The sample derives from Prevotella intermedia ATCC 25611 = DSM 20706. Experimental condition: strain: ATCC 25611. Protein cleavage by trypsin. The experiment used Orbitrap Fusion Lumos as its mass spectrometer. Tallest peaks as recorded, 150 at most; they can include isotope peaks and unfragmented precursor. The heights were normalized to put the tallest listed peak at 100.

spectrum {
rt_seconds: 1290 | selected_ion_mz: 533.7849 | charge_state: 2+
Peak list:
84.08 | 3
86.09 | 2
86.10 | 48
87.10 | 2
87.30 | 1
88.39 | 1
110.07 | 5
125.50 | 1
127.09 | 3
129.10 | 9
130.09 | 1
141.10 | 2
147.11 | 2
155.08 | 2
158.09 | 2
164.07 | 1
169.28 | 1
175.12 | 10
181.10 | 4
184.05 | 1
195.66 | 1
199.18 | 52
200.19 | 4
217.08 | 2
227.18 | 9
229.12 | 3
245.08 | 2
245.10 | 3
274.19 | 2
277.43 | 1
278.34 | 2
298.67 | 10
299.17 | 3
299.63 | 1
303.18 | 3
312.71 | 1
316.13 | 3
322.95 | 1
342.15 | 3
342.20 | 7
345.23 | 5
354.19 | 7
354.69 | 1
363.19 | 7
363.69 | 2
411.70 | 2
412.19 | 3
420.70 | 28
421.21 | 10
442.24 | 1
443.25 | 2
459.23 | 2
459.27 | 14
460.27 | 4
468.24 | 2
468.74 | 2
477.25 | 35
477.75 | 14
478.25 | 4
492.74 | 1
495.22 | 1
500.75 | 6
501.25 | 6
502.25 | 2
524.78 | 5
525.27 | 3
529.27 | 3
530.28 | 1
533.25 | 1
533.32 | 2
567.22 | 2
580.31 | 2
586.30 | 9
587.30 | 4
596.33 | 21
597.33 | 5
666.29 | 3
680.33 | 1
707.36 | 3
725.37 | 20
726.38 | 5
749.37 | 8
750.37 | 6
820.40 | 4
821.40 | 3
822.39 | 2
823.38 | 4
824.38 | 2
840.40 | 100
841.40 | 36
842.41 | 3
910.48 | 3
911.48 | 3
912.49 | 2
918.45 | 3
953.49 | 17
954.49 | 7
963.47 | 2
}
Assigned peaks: 175.12 [y1], 274.19 [y2], 345.23 [y3], 459.27 [y4], 596.33 [y5], 298.67 [y5++], 725.37 [y6], 363.19 [y6++], 840.40 [y7], 420.70 [y7++], 953.49 [y8], 477.25 [y8++], 227.18 [b2], 342.20 [b3], 158.09 [y1-NH3], 442.24 [y4-NH3], 707.36 [y6-H2O], 354.19 [y6-H2O++], 822.39 [y7-H2O], 823.38 [y7-NH3], 411.70 [y7-H2O++], 412.19 [y7-NH3++], 468.24 [y8-H2O++], 468.74 [y8-NH3++], 199.18 [a2], 524.78 [prec-H2O++], 525.27 [prec-NH3++], 217.08 [DE-CO internal], 229.12 [ID internal], 245.08 [DE internal], 495.22 [IDEH internal], 86.10 [imm. L/I], 110.07 [imm. H], 87.10 [imm. L/I iso1], 200.19 [a2 iso1], 299.17 [y5++ iso1], 354.69 [y6-H2O++ iso1], 363.69 [y6++ iso1], 421.21 [y7++ iso1], 460.27 [y4 iso1], 477.75 [y8++ iso1], 478.25 [y8++ iso2], 597.33 [y5 iso1], 726.38 [y6 iso1], 841.40 [y7 iso1], 842.41 [y7 iso2], 954.49 [y8 iso1]
Ranked matches:
* IIDEHNAVR: 0.99
Mods: none; Calculated monoisotopic mass: 1065.5567 Da; Matched intensity: 79%; Bonds covered: 8 of 8; Species: Prevotella intermedia